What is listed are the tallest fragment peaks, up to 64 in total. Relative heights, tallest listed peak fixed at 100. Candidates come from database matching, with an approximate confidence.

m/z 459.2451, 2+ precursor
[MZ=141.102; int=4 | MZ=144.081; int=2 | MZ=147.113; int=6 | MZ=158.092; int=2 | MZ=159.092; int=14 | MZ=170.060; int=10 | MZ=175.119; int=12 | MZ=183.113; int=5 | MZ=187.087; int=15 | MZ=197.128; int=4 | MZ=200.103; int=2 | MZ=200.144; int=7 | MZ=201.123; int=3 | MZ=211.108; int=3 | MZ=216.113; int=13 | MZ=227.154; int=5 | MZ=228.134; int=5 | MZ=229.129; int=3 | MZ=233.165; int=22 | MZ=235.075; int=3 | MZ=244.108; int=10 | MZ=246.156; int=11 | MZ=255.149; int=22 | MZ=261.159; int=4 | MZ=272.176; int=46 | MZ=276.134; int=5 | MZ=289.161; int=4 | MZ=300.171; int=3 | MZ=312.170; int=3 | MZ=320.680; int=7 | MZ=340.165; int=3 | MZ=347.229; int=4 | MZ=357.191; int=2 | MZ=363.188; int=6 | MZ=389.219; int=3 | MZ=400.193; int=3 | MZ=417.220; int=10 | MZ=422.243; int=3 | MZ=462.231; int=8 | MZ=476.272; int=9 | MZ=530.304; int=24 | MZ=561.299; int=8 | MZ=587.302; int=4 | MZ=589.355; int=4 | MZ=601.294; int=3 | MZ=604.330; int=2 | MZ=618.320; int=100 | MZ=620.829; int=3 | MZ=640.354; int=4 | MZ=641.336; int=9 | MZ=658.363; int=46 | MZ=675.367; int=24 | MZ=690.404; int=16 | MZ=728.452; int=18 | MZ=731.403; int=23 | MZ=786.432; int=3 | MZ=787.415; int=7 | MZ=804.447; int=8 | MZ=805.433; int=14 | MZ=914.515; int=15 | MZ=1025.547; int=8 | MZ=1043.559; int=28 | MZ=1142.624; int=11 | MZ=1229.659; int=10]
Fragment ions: 175.119 is y1, 246.156 is y2, 462.231 is y4, 561.299 is y5, 618.320 is y6, 731.403 is y7, 300.171 is b2, 357.191 is b3, 158.092 is y1-NH3, 229.129 is y2-NH3, 601.294 is y6-NH3, 272.176 is a2, 159.092 is Imm-W
Candidate peptides:
1) WIGVSEAR (0.99)
PTMs: none
Chemical formula: C41H64N12O12
Intensity explained: 34%
Bonds covered: 6 of 7
Measured neutral mass: 916.476 Da
Order taken from the database: S5-E6

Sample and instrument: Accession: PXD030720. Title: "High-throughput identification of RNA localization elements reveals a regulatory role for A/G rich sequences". Source organism: Mus musculus. Experimental condition: material: RNA pull-down eluate from differentiated neuronal cell lysate; extract: desthiobiotinylated RNA affinity purification. The proteins were cleaved with trypsin. MS used: Q Exactive HF. These are deconvoluted peaks, so an ion of higher charge, the precursor included, can appear at its 1+ m/z.